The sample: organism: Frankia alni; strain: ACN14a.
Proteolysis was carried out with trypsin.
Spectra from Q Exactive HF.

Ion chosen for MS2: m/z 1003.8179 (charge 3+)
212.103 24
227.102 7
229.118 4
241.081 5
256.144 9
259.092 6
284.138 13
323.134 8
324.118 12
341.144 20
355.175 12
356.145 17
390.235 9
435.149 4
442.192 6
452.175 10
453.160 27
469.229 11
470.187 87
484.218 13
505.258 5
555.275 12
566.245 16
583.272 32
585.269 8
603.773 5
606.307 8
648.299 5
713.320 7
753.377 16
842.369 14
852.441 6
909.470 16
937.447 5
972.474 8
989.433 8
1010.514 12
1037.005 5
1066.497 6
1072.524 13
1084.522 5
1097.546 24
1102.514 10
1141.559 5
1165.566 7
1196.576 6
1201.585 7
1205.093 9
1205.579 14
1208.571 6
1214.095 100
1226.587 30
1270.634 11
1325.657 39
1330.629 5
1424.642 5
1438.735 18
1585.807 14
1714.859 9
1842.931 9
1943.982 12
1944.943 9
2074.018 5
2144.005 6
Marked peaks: -
Peptide matches: no peptide assigned